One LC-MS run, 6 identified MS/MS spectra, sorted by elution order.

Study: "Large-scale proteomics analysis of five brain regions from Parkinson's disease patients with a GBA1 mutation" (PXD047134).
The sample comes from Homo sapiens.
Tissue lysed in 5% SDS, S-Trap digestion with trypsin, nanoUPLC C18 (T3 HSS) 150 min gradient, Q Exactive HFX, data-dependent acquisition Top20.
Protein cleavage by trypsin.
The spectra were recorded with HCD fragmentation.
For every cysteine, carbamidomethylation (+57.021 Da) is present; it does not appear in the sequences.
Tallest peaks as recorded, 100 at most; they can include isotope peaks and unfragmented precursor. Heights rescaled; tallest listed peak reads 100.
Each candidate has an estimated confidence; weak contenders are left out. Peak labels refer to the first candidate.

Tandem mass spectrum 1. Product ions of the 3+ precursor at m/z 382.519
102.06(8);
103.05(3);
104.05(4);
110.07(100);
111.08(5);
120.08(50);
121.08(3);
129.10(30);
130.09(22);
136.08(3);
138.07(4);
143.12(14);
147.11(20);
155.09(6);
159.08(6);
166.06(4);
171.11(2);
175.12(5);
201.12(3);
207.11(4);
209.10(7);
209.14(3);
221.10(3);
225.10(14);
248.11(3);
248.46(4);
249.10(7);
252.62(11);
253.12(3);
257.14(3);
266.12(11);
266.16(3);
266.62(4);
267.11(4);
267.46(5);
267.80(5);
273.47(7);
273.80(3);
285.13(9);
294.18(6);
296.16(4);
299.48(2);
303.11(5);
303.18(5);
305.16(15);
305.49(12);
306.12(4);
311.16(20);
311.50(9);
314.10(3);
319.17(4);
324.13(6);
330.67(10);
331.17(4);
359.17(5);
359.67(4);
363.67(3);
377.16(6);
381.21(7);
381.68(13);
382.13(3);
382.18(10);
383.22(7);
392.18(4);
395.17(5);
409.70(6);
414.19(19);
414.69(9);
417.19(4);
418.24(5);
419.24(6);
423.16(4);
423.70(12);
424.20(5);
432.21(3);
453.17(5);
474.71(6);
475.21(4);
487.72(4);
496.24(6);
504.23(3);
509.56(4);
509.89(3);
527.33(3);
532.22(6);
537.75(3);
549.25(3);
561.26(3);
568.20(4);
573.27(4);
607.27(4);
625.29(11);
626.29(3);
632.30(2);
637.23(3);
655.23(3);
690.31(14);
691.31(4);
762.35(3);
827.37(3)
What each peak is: y1 +R (175.12) | y2 +Q (303.18) | y3 +E (432.21) | y4 +E (561.26) | y5 +E (690.31) | y6 +H (827.37) | y6^2 (414.19) | y7^2 +F (487.72) | b2 +AV (171.11) | a2 (143.12) | precursor^3 (382.18) | E immonium (102.06) | H immonium (110.07) | F immonium (120.08) | H immonium M+1 (111.08) | F immonium M+1 (121.08) | y6^2 M+1 (414.69) | y5 M+1 (691.31)
Assignment: AVFHEEEQR as its M+1 isotope (fairly high, 90%)
Calculated mass: 1143.5309 Da
Bond coverage: 7 of 8
Looks chimeric with: HQEHKGEIDAHEDSFK/5 at m/z 382.18, with y1 (147.11) | b2 (266.12) | y2 (294.18) | y3 (381.21) | b3 (395.17) | y4 (496.24) | b4 (532.22) | y5 (625.29)

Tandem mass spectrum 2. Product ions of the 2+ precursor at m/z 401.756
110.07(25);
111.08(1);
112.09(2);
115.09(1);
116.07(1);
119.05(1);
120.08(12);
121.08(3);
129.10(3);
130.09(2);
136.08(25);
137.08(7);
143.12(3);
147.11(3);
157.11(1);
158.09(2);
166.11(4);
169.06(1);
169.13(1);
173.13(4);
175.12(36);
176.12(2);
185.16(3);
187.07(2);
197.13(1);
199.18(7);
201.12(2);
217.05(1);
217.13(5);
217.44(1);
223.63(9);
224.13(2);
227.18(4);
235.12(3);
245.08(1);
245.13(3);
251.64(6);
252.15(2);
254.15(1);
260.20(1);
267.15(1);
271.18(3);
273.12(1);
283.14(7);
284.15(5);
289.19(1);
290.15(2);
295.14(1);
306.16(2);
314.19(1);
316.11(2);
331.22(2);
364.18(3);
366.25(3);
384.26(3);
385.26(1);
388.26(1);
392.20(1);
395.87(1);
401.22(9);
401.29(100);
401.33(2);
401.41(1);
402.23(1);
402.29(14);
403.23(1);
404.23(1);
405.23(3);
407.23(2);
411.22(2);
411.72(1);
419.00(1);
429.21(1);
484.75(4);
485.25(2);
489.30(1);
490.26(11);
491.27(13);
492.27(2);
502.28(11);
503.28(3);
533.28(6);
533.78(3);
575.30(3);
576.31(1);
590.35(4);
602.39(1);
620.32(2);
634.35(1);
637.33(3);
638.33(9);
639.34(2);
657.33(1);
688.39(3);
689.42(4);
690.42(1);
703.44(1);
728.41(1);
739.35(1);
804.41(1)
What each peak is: y1 +K (147.11) | y3 +AA (289.19) | y4 +V (388.26) | y5 +T (489.30) | y6 +L (602.39) | y7 +S (689.42) | b2 +IS (201.12) | y1-H2O (129.10) | y1-NH3 (130.09) | y3-H2O (271.18) | a2 (173.13) | y7 M+1 (690.42)
Assignment: ISLTVAAK (fairly high, 90%)
Calculated mass: 801.4960 Da
Bond coverage: 6 of 7
Protein: Reticulophagy regulator 1 (RETREG1, Q9H6L5)
Position in protein: 292-299
Taxon: Homo sapiens

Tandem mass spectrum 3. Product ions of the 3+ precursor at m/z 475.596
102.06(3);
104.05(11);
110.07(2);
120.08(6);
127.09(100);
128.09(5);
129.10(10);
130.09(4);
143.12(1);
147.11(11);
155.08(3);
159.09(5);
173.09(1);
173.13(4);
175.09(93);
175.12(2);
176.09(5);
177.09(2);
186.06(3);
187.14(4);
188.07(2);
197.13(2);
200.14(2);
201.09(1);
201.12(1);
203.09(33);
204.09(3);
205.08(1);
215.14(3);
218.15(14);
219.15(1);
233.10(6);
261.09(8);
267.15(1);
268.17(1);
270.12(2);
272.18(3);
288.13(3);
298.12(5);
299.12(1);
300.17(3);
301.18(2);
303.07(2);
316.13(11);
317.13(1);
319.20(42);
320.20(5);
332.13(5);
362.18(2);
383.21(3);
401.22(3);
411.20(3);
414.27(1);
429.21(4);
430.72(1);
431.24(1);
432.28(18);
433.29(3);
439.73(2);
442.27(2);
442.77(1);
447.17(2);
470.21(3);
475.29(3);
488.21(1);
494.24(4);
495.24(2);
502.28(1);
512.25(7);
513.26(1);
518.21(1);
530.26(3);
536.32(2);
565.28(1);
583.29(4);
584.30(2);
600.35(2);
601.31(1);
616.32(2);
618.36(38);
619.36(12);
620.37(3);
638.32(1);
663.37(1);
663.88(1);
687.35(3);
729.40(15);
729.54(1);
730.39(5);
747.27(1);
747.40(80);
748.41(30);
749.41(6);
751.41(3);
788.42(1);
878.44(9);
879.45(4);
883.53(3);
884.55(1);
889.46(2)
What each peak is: y1 +K (147.11) | y3 +HF (431.24) | y4 +A (502.28) | y5 +N (616.32) | y6 +A (687.35) | y7 +T (788.42) | y8 +T (889.46) | b4 (536.32) | y1-H2O (129.10) | y1-NH3 (130.09) | y10-H2O^2 (583.29) | H immonium (110.07) | F immonium (120.08)
Assignment: KLFFTTANAHFK (fairly high, 90%)
Calculated mass: 1423.7612 Da
Bond coverage: 7 of 11
Protein: DmX-like protein 2 (DMXL2, Q8TDJ6)
Position in protein: 1883-1894
Taxon: Homo sapiens
Looks chimeric with: AMEWITAK/2 at m/z 475.25, with b2 (203.09) | y2 (218.15) | y3 (319.20) | b3 (332.13) | y4 (432.28) | b4 (518.21) | y5 (618.36) | y6 (747.40) | y7 (878.44)

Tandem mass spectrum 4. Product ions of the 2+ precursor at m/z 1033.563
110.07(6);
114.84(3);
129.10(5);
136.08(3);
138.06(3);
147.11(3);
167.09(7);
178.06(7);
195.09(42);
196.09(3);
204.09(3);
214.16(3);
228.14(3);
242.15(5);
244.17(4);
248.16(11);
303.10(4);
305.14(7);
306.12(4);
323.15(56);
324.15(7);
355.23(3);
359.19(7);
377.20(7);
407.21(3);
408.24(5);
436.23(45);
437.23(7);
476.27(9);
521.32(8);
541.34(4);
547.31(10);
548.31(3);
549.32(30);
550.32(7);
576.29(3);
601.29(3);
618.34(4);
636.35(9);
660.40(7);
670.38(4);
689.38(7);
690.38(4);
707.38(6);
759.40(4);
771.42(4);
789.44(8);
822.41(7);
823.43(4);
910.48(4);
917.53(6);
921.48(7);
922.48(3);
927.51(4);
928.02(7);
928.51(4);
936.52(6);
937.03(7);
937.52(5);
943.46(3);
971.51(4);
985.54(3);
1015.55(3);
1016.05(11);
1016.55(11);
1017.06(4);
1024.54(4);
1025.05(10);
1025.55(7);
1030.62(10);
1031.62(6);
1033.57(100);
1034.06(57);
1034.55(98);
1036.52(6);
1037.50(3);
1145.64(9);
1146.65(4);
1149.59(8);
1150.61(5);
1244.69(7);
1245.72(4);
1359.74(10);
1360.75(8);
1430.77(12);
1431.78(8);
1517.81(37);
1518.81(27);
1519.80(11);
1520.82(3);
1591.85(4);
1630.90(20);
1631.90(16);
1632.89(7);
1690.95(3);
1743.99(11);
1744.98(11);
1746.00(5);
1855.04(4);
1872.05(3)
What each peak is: y1 +K (147.11) | y2 +T (248.16) | y3 +E (377.20) | y4 +V (476.27) | y5 +A (547.31) | y6 +L (660.40) | y7 +E (789.44) | y8 +K (917.53) | y9 +I (1030.62) | y10 +D (1145.64) | y11 +V (1244.69) | y12 +D (1359.74) | y13 +A (1430.77) | y14 +S (1517.81) | y14^2 (759.40) | y15 +L (1630.90) | y16 +L (1743.99) | y17 +Q (1872.05) | y17^2 (936.52) | b2 +GH (195.09) | b3 +Q (323.15) | b4 +L (436.23) | b5 +L (549.32) | b6 +S (636.35) | b7 +A (707.38) | b8 +D (822.41) | b9 +V (921.48) | b10 +D (1036.52) | b11 +I (1149.59) | y1-H2O (129.10) | y3-H2O (359.19) | y7-H2O (771.42) | y17-H2O^2 (927.51) | y17-NH3^2 (928.02) | b3-H2O (305.14) | b3-NH3 (306.12) | b6-H2O (618.34) | b7-H2O (689.38) | a2 (167.09) | a4 (408.24) | a5 (521.32) | precursor-H2O^2 (1024.54) | precursor-NH3^2 (1025.05) | precursor^2 (1033.57) | int(QL-CO) (214.16) | int(QL) (242.15) | int(QLL) (355.23) | H immonium (110.07) | b2 M+1 (196.09) | b3 M+1 (324.15) | b4 M+1 (437.23) | y5 M+1 (548.31) | b5 M+1 (550.32) | b7-H2O M+1 (690.38) | b9 M+1 (922.48) | y17-NH3^2 M+1 (928.51) | precursor-NH3^2 M+1 (1025.55) | precursor^2 M+1 (1034.06) | y10 M+1 (1146.65) | b11 M+1 (1150.61) | y12 M+1 (1360.75) | y13 M+1 (1431.78) | y14 M+1 (1518.81) | y14 M+2 (1519.80) | y15 M+1 (1631.90) | y15 M+2 (1632.89) | y16 M+1 (1744.98)
Assignment: GHQLLSADVDIKELAVETK (high, 99%)
Calculated mass: 2065.1055 Da
Bond coverage: 17 of 18
Protein: Vesicle-fusing ATPase (NSF, P46459)
Position in protein: 416-434
Taxon: Homo sapiens

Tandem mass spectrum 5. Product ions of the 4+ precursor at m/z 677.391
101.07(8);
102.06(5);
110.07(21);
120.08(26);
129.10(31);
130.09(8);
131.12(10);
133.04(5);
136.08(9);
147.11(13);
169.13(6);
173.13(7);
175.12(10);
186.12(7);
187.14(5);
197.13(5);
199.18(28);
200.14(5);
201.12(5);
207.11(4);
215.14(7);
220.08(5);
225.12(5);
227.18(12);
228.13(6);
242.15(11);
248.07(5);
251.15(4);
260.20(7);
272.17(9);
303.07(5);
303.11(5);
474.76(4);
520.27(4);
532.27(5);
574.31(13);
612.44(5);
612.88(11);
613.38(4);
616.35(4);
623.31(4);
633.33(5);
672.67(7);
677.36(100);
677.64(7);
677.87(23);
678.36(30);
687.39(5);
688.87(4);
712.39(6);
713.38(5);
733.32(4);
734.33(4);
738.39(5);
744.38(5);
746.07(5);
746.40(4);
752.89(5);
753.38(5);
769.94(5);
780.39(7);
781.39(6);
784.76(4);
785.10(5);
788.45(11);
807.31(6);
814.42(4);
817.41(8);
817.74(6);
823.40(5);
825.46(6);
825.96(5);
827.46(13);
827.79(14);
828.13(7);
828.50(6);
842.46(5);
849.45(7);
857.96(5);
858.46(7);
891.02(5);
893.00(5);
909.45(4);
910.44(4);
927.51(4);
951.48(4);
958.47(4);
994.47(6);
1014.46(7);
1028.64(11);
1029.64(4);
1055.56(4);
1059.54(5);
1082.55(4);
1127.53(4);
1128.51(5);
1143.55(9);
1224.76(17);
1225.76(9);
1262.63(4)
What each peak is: y1 +K (147.11) | y2 +I (260.20) | y11^2 (616.35) | y14^2 +HGI (769.94) | y21^3 (784.76) | y22^3 +K (827.46) | b2 +IL (227.18) | b6 (713.38) | b7 +T (814.42) | b8 +L (927.51) | y1-H2O (129.10) | y1-NH3 (130.09) | y15-NH3^2 (825.46) | b3-H2O^2 (169.13) | a2 (199.18) | Q immonium (101.07) | H immonium (110.07) | y21^3 M+1 (785.10) | y15-NH3^2 M+1 (825.96) | y22^3 M+1 (827.79) | y22^3 M+2 (828.13)
Assignment: ILKDQDTLIQHGIHDGLTVHLVIK (high, 99%)
Calculated mass: 2705.5228 Da
Bond coverage: 9 of 23
Protein: Ubiquilin-2 (UBQLN2, Q9UHD9)
Position in protein: 80-103
Taxon: Homo sapiens

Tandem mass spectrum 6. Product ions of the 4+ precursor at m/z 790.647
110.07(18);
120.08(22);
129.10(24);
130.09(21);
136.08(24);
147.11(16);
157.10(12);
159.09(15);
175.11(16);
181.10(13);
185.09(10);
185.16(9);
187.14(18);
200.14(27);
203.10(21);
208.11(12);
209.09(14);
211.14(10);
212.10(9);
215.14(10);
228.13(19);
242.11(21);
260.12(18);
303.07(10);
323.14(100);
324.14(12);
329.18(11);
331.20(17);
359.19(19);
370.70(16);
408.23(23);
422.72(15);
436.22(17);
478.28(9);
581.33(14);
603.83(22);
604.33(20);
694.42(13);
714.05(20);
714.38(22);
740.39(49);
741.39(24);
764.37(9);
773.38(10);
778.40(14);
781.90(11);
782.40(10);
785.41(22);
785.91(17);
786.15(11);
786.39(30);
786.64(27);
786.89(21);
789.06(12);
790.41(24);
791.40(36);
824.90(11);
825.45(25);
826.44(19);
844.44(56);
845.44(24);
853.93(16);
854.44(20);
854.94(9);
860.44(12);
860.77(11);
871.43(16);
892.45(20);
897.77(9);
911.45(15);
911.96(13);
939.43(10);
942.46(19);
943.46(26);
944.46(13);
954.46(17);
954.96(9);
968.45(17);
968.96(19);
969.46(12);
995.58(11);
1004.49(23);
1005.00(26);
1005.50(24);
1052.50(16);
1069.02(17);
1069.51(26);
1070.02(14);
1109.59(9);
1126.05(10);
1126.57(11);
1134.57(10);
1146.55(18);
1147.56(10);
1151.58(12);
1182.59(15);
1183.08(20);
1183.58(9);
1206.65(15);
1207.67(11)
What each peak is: y1 +K (147.11) | y5 (581.33) | y6 +I (694.42) | y7 +M (825.45) | y10 +NGI (1109.59) | y11 +P (1206.65) | y11^2 (603.83) | y14^2 +PEH (785.41) | y15^2 +H (853.93) | y16^2 +D (911.45) | y17^2 +W (1004.49) | y18^2 +E (1069.02) | y20^2 +NL (1182.59) | y1-H2O (129.10) | y1-NH3 (130.09) | b2-H2O (208.11) | b2-NH3 (209.09) | b3-NH3 (323.14) | b4-NH3 (436.22) | b7-H2O (778.40) | b8-H2O (892.45) | b10-H2O (1134.57) | b16-H2O^2 (968.45) | precursor-H2O^4 (786.15) | precursor-NH3^4 (786.39) | int(TI-CO) (187.14) | int(NL-CO) (200.14) | int(PN) (212.10) | int(TI) (215.14) | int(NL) (228.13) | int(TIN) (329.18) | H immonium (110.07) | Y immonium (136.08) | W immonium (159.09) | b3-NH3 M+1 (324.14) | y11^2 M+1 (604.33) | y14^2 M+1 (785.91) | precursor-NH3^4 M+1 (786.64) | precursor-NH3^4 M+2 (786.89) | y15^2 M+1 (854.44) | y15^2 M+2 (854.94) | y16^2 M+1 (911.96) | b16-H2O^2 M+1 (968.96) | b16-H2O^2 M+2 (969.46) | y17^2 M+1 (1005.00) | y17^2 M+2 (1005.50) | y18^2 M+1 (1069.51) | y18^2 M+2 (1070.02) | y20^2 M+1 (1183.08) | y20^2 M+2 (1183.58) | y11 M+1 (1207.67)
Assignment: QPNLETINLEWDHPEHPNGIMIGYTLK (high, 99%)
Calculated mass: 3158.5495 Da
Bond coverage: 12 of 26
Protein: Neurofascin (NFASC, O94856)
Position in protein: 942-968
Taxon: Homo sapiens